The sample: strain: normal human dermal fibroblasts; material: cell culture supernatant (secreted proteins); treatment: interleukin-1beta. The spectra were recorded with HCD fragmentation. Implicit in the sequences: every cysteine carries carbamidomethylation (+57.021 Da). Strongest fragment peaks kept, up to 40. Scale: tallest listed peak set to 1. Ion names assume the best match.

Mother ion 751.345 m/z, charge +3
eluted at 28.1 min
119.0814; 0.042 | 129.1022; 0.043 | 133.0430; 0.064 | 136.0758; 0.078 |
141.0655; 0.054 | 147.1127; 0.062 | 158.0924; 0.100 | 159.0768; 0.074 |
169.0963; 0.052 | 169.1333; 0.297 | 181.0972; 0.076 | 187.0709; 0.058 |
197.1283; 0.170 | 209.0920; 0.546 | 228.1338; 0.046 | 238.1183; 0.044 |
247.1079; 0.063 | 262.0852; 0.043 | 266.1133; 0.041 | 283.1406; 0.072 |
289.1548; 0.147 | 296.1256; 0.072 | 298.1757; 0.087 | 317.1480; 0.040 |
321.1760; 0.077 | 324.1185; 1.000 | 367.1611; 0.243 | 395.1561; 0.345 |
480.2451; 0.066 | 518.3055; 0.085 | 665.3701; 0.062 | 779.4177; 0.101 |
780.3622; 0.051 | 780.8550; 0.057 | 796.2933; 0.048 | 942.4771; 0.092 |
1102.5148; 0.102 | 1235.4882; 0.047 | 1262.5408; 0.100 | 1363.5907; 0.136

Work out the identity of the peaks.
147.11 y1
518.31 y4
665.37 y5
779.42 y6
942.48 y7
1102.51 y8
1262.54 y9
1363.59 y10
780.36 y12²⁺
209.09 b2
324.12 b3
395.16 b4
129.10 y1-H2O
181.10 a2
296.13 a3
367.16 a4
159.08 int(DA-CO)
169.10 int(AP)
169.13 int(PV-CO)
187.07 int(DA)
197.13 int(PV)
228.13 int(IN)
262.09 int(TC)
283.14 int(NAP)
298.18 int(PVT)
133.04 immonium C(cam)
136.08 immonium Y

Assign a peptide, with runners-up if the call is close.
{"[Gln->pyro-Glu]-QPDAINAPVTCCYNFTNRK": "99%"}

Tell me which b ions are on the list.
b2, b3 and b4.

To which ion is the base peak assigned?
Identity of m/z 324.1185: b3 - the first 3 residues (QPD), charge 1+.